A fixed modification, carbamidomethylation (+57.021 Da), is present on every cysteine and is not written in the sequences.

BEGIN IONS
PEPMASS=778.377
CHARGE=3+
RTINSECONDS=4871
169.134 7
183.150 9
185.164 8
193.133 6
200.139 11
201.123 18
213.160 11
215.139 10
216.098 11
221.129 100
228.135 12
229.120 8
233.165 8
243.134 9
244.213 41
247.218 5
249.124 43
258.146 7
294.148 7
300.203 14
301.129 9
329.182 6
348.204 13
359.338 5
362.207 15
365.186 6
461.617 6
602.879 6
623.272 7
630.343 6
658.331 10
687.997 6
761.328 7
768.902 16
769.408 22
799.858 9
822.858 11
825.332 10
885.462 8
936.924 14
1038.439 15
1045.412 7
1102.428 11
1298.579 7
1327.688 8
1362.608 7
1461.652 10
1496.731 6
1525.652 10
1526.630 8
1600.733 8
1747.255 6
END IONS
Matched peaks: 221.129 a(2), 249.124 b(2), 362.207 b(3), 1038.439 y(10)-CH4SO, 936.924 y(16)^2, 348.204 int(PIH), 228.135 int(LGG), 1102.428 y(10), 822.858 y(14)-H2O^2, 658.331 int(PIHYF), 1461.652 y(13)-CH4SO, 825.332 y(7), 1525.652 y(13), 761.328 y(7)-CH4SO, 1045.412 y(9), 1362.608 y(12), 623.272 y(5), 294.148 y(2), 365.186 y(3)
Top candidate: TFIVPIHYFLGGYSDEEAM(ox)K (prob. 0.99)
Modified residues: oxidation on M19; Formula: C109H157N23O32S; Theoretical neutral mass: 2332.1086 Da; Matched intensity: 49%; Bonds covered: 11 of 19; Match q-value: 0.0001; Protein match: Wntless-like transmembrane domain-containing protein (EHI_039820, C4MA86); Protein positions: 115-134; Species: Entamoeba histolytica

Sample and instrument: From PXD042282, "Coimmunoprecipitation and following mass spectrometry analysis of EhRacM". The biological source of the sample is Entamoeba histolytica HM-1:IMSS. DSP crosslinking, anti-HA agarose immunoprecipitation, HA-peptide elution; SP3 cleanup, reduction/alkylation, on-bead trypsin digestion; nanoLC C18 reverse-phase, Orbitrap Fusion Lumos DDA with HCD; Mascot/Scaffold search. Recorded for this sample: strain: HM-1:IMSS; material: trophozoites; genotype: HA-EhRacM overexpression; treatment: DSP crosslinking; medium: BIS medium; extract: anti-HA co-immunoprecipitation eluate. Proteolysis: trypsin. The measurements were made on Orbitrap Fusion Lumos.